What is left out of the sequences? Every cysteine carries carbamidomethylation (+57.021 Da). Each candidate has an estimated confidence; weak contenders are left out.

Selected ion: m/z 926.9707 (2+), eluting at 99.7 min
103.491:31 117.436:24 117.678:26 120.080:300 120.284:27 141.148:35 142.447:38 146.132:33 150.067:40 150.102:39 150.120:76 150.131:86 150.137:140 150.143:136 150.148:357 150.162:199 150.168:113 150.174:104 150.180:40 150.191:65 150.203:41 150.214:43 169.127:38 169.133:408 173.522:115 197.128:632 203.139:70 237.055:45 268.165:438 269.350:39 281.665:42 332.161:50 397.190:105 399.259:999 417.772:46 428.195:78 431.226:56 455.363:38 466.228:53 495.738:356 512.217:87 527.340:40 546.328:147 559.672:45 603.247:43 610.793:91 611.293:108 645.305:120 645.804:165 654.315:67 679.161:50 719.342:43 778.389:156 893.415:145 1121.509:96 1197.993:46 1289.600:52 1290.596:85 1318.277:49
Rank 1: LPGCPPGVDPMVSFPVAL [90%]
Elemental formula: C85H133N19O23S2
Backbone bonds with an ion: 8 of 17
Neutral mass: 1851.927 Da
Order taken from the database: L1-G3, P5-V8, P10-M11, V12-S13, P15-V16, A17-L18
Peaks accounted for:
- 203.139: y2
- 399.259: y4
- 546.328: y5
- 268.165: b3
- 428.195: b4
- 778.389: b8
- 893.415: b9
- 1121.509: b11
- 1289.600: b13-H2O
- 332.161: internal SFP
- 431.226: internal VSFP
- 466.228: internal PPGVD
- 120.080: imm(F)

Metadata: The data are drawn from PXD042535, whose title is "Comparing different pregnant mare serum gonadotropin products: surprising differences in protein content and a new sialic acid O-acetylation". The origin of the sample is Equus caballus. Recorded for this sample: material: pregnant mare serum gonadotropin product; product: company C. The protease used was trypsin. The instrument was Q Exactive.